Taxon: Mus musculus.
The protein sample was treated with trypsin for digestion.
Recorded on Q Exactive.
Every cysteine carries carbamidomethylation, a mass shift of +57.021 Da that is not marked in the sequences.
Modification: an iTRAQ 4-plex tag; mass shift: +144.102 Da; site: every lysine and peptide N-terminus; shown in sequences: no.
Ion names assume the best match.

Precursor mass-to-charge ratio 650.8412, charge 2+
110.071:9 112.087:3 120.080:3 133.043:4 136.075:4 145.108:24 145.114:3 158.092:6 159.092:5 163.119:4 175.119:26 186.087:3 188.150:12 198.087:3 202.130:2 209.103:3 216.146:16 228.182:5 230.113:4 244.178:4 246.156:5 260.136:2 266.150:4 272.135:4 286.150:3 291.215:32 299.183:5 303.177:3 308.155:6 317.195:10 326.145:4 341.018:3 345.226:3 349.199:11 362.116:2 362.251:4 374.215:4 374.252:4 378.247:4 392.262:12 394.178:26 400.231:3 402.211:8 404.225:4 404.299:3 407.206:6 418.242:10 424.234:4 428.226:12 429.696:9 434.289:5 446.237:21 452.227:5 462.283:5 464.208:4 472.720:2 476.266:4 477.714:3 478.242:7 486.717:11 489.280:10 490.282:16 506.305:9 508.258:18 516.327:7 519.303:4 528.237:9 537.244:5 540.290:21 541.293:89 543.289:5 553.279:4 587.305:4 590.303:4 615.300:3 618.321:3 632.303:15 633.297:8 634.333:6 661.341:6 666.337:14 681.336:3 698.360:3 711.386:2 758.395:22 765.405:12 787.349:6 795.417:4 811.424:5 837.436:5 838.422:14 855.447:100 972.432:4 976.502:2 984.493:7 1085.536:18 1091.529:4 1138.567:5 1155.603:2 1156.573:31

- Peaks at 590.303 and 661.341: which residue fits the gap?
  Gap: 71.038 | Match: alanine (A) | Residue mass: 71.037

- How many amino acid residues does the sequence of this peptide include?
  The peptide is 11 residues long.

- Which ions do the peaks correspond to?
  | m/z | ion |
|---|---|
| 175.119 | y1 +R |
| 246.156 | y2 +A |
| 303.177 | y3 +G |
| 404.225 | y4 +T |
| 590.303 | y5 +W |
| 661.341 | y6 +A |
| 758.395 | y7 +P |
| 855.447 | y8 +P |
| 428.226 | y8(2+) |
| 984.493 | y9 +E |
| 1085.536 | y10 +T |
| 216.146 | b1 +A |
| 317.195 | b2 +T |
| 446.237 | b3 +E |
| 543.289 | b4 +P |
| 711.386 | b6 +PA |
| 158.092 | y1-17 |
| 286.150 | y3-17 |
| 837.436 | y8-18 |
| 838.422 | y8-17 |
| 299.183 | b2-18 |
| 188.150 | a1 |
| 418.242 | a3 |
| 230.113 | internal TGA |
| 266.150 | internal PPA |
| 452.227 | internal PPAW |
| 553.279 | internal PPAWT |
| 112.087 | imm R-17 |
| 159.092 | imm W |
| 145.108 | cleaved tag |

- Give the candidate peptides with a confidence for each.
  ATEPPAWTGAR
Confidence: 99%

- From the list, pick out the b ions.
  b1, b2, b3, b4 and b6.

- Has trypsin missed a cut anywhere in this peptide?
  None.

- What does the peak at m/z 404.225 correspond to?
  m/z 404.225 corresponds to y4, i.e. the last 4 residues (TGAR), charge 1+.

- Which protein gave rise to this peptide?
  Serine/threonine-protein phosphatase PGAM5, mitochondrial (Pgam5, Q8BX10), residues 41 to 51.